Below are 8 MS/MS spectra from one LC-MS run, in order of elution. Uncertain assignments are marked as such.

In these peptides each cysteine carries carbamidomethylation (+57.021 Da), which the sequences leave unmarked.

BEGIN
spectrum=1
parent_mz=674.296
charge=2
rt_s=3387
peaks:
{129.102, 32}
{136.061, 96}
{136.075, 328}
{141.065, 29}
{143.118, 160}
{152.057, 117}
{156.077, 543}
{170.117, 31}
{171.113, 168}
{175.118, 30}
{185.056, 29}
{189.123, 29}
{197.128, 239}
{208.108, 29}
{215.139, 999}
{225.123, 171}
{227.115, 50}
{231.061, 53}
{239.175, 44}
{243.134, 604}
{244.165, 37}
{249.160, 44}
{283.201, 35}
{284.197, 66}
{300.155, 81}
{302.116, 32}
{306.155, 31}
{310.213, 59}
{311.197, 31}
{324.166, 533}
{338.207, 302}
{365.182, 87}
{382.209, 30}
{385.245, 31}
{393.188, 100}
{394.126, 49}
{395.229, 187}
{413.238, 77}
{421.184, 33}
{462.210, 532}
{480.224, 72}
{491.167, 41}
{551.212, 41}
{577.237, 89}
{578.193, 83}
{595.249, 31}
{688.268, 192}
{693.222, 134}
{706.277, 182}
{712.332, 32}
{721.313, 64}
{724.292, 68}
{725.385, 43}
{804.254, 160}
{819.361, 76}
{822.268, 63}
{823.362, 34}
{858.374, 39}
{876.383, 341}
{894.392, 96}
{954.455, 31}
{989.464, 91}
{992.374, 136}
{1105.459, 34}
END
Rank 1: ELLGLEDSS[Phospho]PAH
Est. probability: 99%
Other possibilities: none close
Modifications: phosphorylation on S9 | Cleavages seen: 10 of 11 | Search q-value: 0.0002 | Order not shown by the fragments: E1-L2
Marked peaks: 156.077 y(1); 227.115 y(2); 324.166 y(3); 491.167 y(4); 578.193 y(5); 693.222 y(6); 822.268 y(7); 992.374 y(9); 1105.459 y(10); 243.134 b(2); 413.238 b(4); 306.155 y(3)-H2O; 393.188 y(4)-H3PO4; 480.224 y(5)-H3PO4; 595.249 y(6)-H3PO4; 724.292 y(7)-H3PO4; 804.254 y(7)-H2O; 894.392 y(9)-H3PO4; 225.123 b(2)-H2O; 338.207 b(3)-H2O; 395.229 b(4)-H2O; 215.139 a(2); 385.245 a(4); 143.118 internal LG-CO; 171.113 internal LG; 284.197 internal LLG; 300.155 internal GLE

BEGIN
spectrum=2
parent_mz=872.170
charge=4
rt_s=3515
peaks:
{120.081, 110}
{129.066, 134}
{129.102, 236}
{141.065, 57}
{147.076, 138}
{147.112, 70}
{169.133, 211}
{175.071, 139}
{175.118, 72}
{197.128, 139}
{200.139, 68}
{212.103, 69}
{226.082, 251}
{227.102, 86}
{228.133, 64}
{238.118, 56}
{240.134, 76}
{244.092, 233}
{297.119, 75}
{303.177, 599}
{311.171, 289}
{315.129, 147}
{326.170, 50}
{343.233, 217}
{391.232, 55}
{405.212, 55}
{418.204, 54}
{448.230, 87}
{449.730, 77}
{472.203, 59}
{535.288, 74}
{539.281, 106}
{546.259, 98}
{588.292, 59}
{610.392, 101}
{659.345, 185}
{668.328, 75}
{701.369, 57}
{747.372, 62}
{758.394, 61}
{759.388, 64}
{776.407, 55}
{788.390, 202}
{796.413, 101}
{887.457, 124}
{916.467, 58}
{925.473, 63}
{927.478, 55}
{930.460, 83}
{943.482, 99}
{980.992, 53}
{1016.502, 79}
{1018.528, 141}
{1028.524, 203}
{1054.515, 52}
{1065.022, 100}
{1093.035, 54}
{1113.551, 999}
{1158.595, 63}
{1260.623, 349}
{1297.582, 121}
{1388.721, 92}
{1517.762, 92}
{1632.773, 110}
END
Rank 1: SSS[Phospho]APNVHINTIEPVNIDEKFPEVELQDQR
Est. probability: 55%
Other possibilities: SSSAPNVHINT[Phospho]IEPVNIDEKFPEVELQDQR [35%]
The doubt is over which residue is modified.
Marked peaks for the first candidate: 175.118 y(1); 303.177 y(2); 418.204 y(3); 546.259 y(4); 659.345 y(5); 788.390 y(6); 887.457 y(7); 1016.502 y(8); 1113.551 y(9); 1260.623 y(10); 1388.721 y(11); 1517.762 y(12); 759.388 y(12) 2+; 1632.773 y(13); 930.460 y(15) 2+; 1028.524 y(17) 2+; 1093.035 y(18) 2+; 175.071 b(2); 244.092 b(3)-H3PO4; 315.129 b(4)-H3PO4; 147.076 a(2); 169.133 internal PV-CO; 197.128 internal PV; 200.139 internal IN-CO; 212.103 internal PN; 227.102 internal EP; 228.133 internal IN; 311.171 internal PNV; 326.170 internal EPV; 405.212 internal EKF; 448.230 internal PNVH; 472.203 internal NIDE; 539.281 internal PVNID; 668.328 internal PVNIDE; 120.081 F immonium

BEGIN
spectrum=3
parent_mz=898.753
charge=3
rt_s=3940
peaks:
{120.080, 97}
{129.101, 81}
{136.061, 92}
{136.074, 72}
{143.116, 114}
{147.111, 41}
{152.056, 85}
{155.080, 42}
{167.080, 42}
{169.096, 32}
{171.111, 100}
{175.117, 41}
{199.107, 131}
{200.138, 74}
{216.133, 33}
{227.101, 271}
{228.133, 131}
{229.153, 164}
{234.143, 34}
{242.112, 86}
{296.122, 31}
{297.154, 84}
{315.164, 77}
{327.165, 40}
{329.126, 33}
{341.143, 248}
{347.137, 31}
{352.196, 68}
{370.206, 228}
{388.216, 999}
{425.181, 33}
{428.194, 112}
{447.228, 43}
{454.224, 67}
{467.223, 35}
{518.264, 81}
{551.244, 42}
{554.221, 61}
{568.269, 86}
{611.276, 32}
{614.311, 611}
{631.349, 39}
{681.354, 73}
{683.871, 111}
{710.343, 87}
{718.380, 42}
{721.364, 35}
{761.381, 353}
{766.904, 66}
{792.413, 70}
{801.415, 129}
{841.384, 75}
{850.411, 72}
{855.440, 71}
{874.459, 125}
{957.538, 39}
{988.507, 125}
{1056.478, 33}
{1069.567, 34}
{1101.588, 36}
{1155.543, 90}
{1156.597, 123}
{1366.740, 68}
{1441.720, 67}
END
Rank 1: AVGSMPTAGSAGS[Phospho]VPENLNLFPEPGSK
Est. probability: 50%
Other possibilities: AVGSMPTAGS[Phospho]AGSVPENLNLFPEPGSK [25%]; AVGSMPT[Phospho]AGSAGSVPENLNLFPEPGSK [15%]
The doubt is over which residue is modified.
Marked peaks for the first candidate: 147.111 y(1); 234.143 y(2); 388.216 y(4); 614.311 y(6); 761.381 y(7); 874.459 y(8); 988.507 y(9); 1101.588 y(10); 1441.720 y(13); 721.364 y(13) 2+; 171.111 b(2); 228.133 b(3); 315.164 b(4); 129.101 y(1)-H2O; 216.133 y(2)-H2O; 370.206 y(4)-H2O; 297.154 b(4)-H2O; 428.194 b(5)-H2O; 841.384 b(10)-H2O; 1056.478 b(13)-H3PO4; 1155.543 b(14)-H3PO4; 143.116 a(2); 200.138 a(3); 155.080 internal PG; 199.107 internal PT; 227.101 internal PE; 242.112 internal PGS; 327.165 internal PTAG; 341.143 internal PEN; 454.224 internal PENL; 568.269 internal PENLN; 681.354 internal PENLNL; 120.080 F immonium

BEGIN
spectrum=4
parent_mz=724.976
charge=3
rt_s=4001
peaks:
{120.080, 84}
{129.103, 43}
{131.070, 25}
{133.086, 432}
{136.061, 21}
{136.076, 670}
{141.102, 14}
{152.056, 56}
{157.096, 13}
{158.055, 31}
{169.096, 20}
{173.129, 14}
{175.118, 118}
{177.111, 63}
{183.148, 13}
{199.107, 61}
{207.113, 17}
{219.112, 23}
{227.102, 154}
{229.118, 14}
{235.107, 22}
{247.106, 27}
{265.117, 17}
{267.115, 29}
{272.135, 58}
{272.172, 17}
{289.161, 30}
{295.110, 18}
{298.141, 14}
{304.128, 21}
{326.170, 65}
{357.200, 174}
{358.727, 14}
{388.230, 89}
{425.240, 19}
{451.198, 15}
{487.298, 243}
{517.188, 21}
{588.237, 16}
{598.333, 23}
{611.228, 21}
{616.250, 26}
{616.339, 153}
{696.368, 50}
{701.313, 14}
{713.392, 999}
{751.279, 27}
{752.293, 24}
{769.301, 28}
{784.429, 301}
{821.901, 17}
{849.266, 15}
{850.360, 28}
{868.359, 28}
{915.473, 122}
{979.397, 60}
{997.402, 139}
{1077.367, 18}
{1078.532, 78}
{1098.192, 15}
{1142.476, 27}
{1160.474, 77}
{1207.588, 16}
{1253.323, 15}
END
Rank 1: AYS[Phospho]FCGTVEYMAPEVVNR
Est. probability: 95%
Other possibilities: none close
Modifications: phosphorylation on S3 | Cleavages seen: 10 of 17 | Order not shown by the fragments: A1-Y2, S3-E9
Marked peaks: 175.118 y(1); 289.161 y(2); 388.230 y(3); 487.298 y(4); 616.339 y(5); 713.392 y(6); 357.200 y(6) 2+; 784.429 y(7); 915.473 y(8); 1078.532 y(9); 235.107 b(2); 272.135 y(2)-NH3; 598.333 y(5)-H2O; 696.368 y(6)-NH3; 304.128 b(3)-H3PO4; 451.198 b(4)-H3PO4; 611.228 b(5)-H3PO4; 769.301 b(7)-H3PO4; 849.266 b(7)-H2O; 868.359 b(8)-H3PO4; 997.402 b(9)-H3PO4; 1077.367 b(9)-H2O; 1160.474 b(10)-H3PO4; 207.113 a(2); 141.102 internal AP-CO; 169.096 internal AP; 199.107 internal PE-CO; 227.102 internal PE; 229.118 internal VE; 267.115 internal YM-CO; 295.110 internal YM; 298.141 internal APE; 326.170 internal PEV; 425.240 internal PEVV; 120.080 F immonium; 136.076 Y immonium

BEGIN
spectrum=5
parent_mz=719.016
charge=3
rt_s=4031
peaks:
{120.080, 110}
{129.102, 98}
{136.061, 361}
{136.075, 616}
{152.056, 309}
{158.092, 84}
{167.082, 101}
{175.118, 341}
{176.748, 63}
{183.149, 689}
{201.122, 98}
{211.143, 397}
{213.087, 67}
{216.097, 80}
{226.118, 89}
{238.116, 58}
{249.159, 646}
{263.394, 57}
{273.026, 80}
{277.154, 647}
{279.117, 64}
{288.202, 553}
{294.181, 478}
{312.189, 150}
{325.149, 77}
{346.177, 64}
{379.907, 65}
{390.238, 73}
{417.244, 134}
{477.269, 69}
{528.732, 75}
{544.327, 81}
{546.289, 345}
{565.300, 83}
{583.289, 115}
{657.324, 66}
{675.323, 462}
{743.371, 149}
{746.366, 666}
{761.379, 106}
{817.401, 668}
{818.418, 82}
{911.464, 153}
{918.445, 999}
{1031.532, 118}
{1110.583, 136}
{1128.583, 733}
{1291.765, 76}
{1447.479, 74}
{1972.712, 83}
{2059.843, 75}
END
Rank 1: YLLSQSS[Phospho]PAPLTAAEEELR
Est. probability: 70%
Other possibilities: YLLSQS[Phospho]SPAPLTAAEEELR [25%]
The doubt is over which residue is modified.
Marked peaks for the first candidate: 175.118 y(1); 288.202 y(2); 417.244 y(3); 546.289 y(4); 675.323 y(5); 746.366 y(6); 817.401 y(7); 918.445 y(8); 1031.532 y(9); 1128.583 y(10); 277.154 b(2); 390.238 b(3); 477.269 b(4); 158.092 y(1)-NH3; 657.324 y(5)-H2O; 1110.583 y(10)-H2O; 761.379 b(7)-H3PO4; 249.159 a(2); 183.149 internal PL-CO; 201.122 internal LS; 211.143 internal PL; 216.097 internal SQ; 294.181 internal PLT-H2O; 312.189 internal PLT; 136.075 Y immonium

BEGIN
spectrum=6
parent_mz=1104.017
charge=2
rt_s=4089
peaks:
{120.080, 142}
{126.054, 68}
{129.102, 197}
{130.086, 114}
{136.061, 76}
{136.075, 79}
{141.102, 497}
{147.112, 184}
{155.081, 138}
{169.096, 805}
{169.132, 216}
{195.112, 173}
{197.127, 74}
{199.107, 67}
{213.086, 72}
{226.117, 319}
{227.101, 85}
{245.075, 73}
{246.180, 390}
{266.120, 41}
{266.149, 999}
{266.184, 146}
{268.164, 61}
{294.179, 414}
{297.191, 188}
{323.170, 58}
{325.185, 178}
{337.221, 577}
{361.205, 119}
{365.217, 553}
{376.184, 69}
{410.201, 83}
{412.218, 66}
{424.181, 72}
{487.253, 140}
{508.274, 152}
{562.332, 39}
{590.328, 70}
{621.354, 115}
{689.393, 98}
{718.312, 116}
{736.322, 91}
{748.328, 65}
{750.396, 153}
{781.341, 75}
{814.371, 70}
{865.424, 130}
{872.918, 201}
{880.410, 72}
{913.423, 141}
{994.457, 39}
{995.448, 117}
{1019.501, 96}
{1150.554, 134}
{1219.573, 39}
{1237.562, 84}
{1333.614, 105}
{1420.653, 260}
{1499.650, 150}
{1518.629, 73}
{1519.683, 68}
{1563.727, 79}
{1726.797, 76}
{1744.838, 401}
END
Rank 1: APPVPGAVSGGS[Phospho]GEVDELFDVK
Est. probability: 50%
Other possibilities: APPVPGAVS[Phospho]GGSGEVDELFDVK [50%]
The doubt is over which residue is modified.
Marked peaks for the first candidate: 147.112 y(1); 246.180 y(2); 361.205 y(3); 508.274 y(4); 621.354 y(5); 750.396 y(6); 865.424 y(7); 1150.554 y(10); 1518.629 y(14); 169.096 b(2); 266.149 b(3); 365.217 b(4); 590.328 b(7); 689.393 b(8); 129.102 y(1)-H2O; 130.086 y(1)-NH3; 1219.573 y(11)-H3PO4; 1333.614 y(13)-H3PO4; 1420.653 y(14)-H3PO4; 1744.838 y(18)-H3PO4; 872.918 y(18)-H3PO4 2+; 1019.501 y(21)-H3PO4 2+; 141.102 a(2); 337.221 a(4); 562.332 a(7); 155.081 internal PG; 169.132 internal PV-CO; 195.112 internal PP; 197.127 internal PV; 226.117 internal PGA; 245.075 internal DE; 294.179 internal PPV; 325.185 internal VPGA; 376.184 internal LFD; 412.218 internal PGAVS; 120.080 F immonium

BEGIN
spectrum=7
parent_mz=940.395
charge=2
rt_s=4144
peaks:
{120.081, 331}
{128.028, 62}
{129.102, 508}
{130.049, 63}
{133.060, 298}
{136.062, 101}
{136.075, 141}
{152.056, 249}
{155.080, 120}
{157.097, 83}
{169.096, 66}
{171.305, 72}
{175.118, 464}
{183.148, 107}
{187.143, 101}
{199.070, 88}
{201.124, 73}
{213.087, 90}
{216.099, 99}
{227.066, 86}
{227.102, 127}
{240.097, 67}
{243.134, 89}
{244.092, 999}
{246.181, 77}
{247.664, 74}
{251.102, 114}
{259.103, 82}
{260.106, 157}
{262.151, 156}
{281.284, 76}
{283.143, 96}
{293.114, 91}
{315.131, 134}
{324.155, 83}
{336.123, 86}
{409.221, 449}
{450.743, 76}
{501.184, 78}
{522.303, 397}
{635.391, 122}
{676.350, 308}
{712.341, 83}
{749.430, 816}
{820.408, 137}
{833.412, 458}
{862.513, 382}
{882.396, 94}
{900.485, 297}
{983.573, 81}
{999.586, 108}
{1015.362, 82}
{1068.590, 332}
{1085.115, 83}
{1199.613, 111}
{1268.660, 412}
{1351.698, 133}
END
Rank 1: DQAT[Phospho]SMS[Phospho]HINLLFSR
Est. probability: 60%
Other possibilities: DQATS[Phospho]MS[Phospho]HINLLFSR [30%]; DQAT[Phospho]S[Phospho]MSHINLLFSR [5%]
The doubt is over which residue is modified.
Marked peaks for the first candidate: 175.118 y(1); 262.151 y(2); 409.221 y(3); 522.303 y(4); 635.391 y(5); 749.430 y(6); 862.513 y(7); 999.586 y(8); 244.092 b(2); 315.131 b(3); 1068.590 y(9)-H3PO4; 1199.613 y(10)-H3PO4; 227.066 b(2)-NH3; 216.099 a(2); 120.081 F immonium

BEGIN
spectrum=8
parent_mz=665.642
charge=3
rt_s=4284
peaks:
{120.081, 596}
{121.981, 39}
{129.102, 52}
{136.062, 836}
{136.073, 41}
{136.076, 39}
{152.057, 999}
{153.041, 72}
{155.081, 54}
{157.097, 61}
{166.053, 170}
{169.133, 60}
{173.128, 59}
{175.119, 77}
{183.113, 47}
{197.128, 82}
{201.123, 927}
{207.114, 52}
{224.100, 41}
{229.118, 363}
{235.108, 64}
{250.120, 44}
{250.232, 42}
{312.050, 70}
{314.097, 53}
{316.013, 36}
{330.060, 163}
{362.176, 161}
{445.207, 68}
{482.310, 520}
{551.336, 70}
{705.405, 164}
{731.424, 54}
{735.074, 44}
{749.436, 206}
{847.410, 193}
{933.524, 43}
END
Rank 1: DLFSLDSEGPSPTS[Phospho]PPLR
Est. probability: 85%
Other possibilities: none close
Modifications: phosphorylation on S14 | Cleavages seen: 4 of 17 | Order not shown by the fragments: D1-L2, F3-S11, P12-S14, P15-L17
Marked peaks: 175.119 y(1); 482.310 y(4); 847.410 y(7); 229.118 b(2); 551.336 y(5)-H3PO4; 749.436 y(7)-H3PO4; 933.524 y(9)-H3PO4; 445.207 b(4)-H2O; 201.123 a(2); 155.081 internal GP; 207.114 internal FS-CO; 235.108 internal FS; 120.081 F immonium

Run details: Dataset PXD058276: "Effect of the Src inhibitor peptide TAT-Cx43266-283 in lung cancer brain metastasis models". The sample was prepared from Mus musculus. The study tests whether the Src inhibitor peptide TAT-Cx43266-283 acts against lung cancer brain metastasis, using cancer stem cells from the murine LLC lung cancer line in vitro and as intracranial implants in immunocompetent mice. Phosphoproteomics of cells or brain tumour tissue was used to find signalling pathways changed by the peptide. Experimental condition: extract: phosphopeptides (titanium dioxide enrichment). Digestion protease: trypsin. The measurements were made on Q Exactive.